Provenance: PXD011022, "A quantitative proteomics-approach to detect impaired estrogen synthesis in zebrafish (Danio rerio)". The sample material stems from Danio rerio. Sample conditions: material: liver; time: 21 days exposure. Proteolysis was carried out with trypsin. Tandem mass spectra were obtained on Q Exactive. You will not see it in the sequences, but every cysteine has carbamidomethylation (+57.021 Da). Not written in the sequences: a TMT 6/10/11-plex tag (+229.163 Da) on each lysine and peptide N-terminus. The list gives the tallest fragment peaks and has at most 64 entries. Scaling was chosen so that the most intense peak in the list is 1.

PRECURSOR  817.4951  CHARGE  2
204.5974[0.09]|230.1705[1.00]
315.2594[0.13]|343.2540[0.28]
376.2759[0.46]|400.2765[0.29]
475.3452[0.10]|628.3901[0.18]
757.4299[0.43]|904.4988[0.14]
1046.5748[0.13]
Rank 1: IGIDEFAALVK [very strong]
Mods: only the fixed ones
Calculated mass: 1632.9856 Da
Intensity explained: 97%
Protein's organism: Danio rerio
Order not fixed by the main ion series: I3-D4
Matched peaks:
y1 376.2759
y2 475.3452
b1 343.2540
b2 400.2765
b4 628.3901
b5 757.4299
b6 904.4988
b8 1046.5748
a1 315.2594
cleaved tag 230.1705